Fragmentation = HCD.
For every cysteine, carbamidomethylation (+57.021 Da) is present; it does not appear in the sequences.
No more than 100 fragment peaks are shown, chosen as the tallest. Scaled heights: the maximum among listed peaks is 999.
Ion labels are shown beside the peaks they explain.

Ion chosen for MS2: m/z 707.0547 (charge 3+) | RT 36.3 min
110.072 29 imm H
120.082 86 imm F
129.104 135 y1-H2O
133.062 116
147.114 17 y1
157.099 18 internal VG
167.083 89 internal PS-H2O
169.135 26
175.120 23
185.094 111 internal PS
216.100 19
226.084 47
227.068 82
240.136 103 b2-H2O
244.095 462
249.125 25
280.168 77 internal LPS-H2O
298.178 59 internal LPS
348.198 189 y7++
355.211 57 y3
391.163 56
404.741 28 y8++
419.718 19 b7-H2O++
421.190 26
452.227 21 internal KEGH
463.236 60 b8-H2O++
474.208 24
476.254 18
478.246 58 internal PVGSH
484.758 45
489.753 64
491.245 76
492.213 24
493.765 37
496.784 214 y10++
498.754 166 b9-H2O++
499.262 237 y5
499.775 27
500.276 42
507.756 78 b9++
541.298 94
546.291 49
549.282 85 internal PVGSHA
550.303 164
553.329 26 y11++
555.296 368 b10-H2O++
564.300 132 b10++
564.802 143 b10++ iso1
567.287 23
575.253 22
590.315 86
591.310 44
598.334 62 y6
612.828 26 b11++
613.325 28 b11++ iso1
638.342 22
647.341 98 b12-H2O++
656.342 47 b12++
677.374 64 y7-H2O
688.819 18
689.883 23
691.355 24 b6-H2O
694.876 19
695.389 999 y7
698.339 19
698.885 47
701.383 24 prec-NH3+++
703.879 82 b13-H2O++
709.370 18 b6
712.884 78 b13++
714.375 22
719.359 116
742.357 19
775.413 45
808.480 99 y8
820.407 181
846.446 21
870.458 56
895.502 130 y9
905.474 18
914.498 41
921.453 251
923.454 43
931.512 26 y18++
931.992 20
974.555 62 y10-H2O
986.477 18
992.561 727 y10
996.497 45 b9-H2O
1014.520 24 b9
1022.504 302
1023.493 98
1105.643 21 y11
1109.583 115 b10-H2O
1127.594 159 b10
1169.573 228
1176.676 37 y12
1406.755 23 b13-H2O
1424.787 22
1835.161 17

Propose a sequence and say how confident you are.
EKKEGHFSALPSLPVGSHAK (confidence 0.99)

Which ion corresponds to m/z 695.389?
That's y7 at m/z 695.389, in other words the last 7 residues (PVGSHAK), charge 1+.

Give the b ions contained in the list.
b6, b9, b10, b11, b12 and b13.

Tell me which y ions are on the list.
y1, y3, y5, y6, y7, y8, y9, y10, y11, y12 and y18.